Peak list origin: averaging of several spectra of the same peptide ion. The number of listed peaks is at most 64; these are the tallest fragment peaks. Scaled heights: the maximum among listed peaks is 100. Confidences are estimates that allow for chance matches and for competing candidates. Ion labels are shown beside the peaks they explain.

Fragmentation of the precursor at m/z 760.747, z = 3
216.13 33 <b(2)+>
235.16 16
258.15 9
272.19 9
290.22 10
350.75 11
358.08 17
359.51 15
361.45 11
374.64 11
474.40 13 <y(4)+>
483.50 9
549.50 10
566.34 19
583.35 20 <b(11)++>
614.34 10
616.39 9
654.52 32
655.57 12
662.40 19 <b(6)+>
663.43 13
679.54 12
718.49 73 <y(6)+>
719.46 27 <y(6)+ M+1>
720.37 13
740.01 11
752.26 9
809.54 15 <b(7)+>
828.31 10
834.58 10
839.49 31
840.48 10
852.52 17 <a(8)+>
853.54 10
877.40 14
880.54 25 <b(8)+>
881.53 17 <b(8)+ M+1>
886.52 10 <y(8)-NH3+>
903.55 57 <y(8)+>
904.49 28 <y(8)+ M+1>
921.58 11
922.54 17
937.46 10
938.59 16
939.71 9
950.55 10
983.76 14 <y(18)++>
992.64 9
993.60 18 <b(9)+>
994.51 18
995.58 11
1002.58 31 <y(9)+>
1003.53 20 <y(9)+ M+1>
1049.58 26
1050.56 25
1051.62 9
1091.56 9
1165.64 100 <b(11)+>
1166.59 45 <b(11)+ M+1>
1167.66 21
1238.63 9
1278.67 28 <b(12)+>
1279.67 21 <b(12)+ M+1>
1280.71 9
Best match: TNVPHIFAIGDIVGQPM(+15.99)L(+6.02)AHK
Confidence: 0.99
Mods: oxidation on M17 and a heavy SILAC label on L18 | Bond coverage: 11 of 20 | Source protein: Dihydrolipoyl dehydrogenase (lpdA, P0A9P0) | Location: 303-323 | Organism: Escherichia coli | Order not shown by the fragments: T1-N2, P4-I6, G10-D11, G14-Q15, P16-M17, L18-K21

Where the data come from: The biological source of the sample is Escherichia coli. Fragmentation | HCD. Expect fragment mass errors of up to 0.5 m/z.